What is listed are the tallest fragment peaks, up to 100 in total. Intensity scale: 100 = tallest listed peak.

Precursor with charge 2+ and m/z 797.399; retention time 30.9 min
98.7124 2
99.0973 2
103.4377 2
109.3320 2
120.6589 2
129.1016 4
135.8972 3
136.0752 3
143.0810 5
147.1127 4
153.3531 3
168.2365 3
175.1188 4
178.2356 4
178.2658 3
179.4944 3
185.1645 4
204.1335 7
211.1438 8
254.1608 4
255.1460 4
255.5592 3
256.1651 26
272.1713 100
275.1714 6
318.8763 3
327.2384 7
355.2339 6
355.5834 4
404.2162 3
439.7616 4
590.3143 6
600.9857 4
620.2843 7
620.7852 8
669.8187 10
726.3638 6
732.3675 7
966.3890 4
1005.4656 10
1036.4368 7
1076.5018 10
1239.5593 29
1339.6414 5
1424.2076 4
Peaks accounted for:
- 147.1127: y1 +K
- 204.1335: y2 +G
- 275.1714: y3 +A
- 404.2162: y4 +E
- 590.3143: y6 +SV
- 1005.4656: y9 +DHY
- 1076.5018: y10 +A
- 1239.5593: y11 +Y
- 620.2843: y11^2
- 669.8187: y12^2 +V
- 726.3638: y13^2 +L
- 143.0810: b2 +AA
- 256.1651: b3 +L
- 355.2339: b4 +V
- 129.1016: y1-H2O
- 327.2384: a4
- 136.0752: imm(Y)
- 620.7852: y11^2 iso1
Match: AALVYADHYSVEAGK [99%]
PTMs: none
Formula: C72H108N18O23
Share of listed intensity explained: 44%
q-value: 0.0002
Precursor neutral mass: 1592.783 Da
Order not fixed by the main ion series: D7-Y9, S10-V11

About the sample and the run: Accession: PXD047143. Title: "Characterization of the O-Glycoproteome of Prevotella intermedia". The analysed material came from Prevotella intermedia ATCC 25611 = DSM 20706. Sample details: strain: ATCC 25611. enzyme=trypsin. MS/MS acquired on Orbitrap Fusion Lumos.